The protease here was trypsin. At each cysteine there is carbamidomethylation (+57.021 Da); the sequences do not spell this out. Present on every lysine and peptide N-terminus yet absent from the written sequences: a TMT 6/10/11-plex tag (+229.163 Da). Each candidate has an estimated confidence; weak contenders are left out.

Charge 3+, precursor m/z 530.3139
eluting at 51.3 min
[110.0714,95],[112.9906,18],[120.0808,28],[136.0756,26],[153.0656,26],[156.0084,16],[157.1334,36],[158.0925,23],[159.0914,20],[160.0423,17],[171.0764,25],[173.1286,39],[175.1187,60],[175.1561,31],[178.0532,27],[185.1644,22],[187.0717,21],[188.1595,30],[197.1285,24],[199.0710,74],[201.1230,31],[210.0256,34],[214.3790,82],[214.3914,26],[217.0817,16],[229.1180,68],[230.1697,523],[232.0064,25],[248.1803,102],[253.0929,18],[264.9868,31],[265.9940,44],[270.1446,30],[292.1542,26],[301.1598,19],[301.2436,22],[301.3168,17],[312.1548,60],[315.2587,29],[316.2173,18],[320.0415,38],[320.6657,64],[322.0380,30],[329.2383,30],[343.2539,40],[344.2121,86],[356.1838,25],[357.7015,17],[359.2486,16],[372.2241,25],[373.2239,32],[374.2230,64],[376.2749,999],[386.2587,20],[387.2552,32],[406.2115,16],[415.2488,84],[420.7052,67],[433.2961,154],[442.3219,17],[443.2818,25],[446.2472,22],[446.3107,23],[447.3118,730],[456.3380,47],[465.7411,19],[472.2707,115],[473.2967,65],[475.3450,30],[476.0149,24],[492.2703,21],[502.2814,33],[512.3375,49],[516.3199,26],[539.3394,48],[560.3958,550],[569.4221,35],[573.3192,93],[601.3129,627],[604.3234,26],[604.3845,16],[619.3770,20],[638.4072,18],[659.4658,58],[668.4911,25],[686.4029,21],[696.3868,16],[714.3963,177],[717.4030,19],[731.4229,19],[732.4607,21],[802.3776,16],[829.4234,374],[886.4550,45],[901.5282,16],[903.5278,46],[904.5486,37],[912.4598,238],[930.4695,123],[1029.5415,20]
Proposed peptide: NAGELDTVLAK, confident
Formula: C64[13C]8H123N15[15N]2O22
Monoisotopic mass: 1587.9238 Da
Precursor error: -2.4 ppm
Explained intensity: 68%
Bond coverage: 10 of 10
Annotation: 376.2749 y1, 447.3118 y2, 560.3958 y3, 659.4658 y4, 373.2239 y8^3, 344.2121 b1, 415.2488 b2, 472.2707 b3, 601.3129 b4, 714.3963 b5, 829.4234 b6, 930.4695 b7, 1029.5415 b8, 359.2486 y1-NH3, 696.3868 b5-H2O, 912.4598 b7-H2O, 316.2173 a1, 387.2552 a2, 573.3192 a4, 686.4029 a5, 173.1286 int TV-CO, 187.0717 int GE, 199.0710 int DT-H2O, 201.1230 int TV, 217.0817 int DT, 229.1180 int LD, 230.1697 whole tag
Likely also present: LILVCGR/2 at m/z 530.33, with 175.1187 y1, 456.3380 b2, 569.4221 b3, 604.3234 y5, 668.4911 b4, 717.4030 y6